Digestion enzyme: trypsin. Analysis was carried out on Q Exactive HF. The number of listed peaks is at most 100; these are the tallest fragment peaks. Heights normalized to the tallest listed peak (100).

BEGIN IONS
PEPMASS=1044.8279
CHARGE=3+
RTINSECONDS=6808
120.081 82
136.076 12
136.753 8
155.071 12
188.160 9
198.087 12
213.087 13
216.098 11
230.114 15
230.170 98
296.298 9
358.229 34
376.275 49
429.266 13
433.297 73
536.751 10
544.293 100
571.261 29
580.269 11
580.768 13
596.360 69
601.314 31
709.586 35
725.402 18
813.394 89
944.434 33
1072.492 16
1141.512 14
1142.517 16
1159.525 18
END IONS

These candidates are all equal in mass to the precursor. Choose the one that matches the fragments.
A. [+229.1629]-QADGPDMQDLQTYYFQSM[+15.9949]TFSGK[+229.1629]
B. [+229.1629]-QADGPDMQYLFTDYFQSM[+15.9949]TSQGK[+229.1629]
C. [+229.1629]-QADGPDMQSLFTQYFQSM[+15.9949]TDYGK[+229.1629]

Selected: C, [+229.1629]-QADGPDMQSLFTQYFQSM[+15.9949]TDYGK[+229.1629].

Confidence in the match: confident
Fragment annotation:
* 120.081 = imm(F)
* 136.076 = imm(Y)
* 198.087 = int(QS-H2O)
* 213.087 = int(PD)
* 216.098 = int(QS)
* 230.114 = int(TQ)
* 230.170 = cleaved tag
* 358.229 = b1+
* 376.275 = y1+
* 429.266 = b2+
* 433.297 = y2+
* 544.293 = b3+
* 596.360 = y3+
* 601.314 = b4+
* 813.394 = b6+
* 944.434 = b7+
* 1072.492 = b8+
* 1141.512 = b9-H2O+
* 1142.517 = b9-H2O+ iso1
* 1159.525 = b9+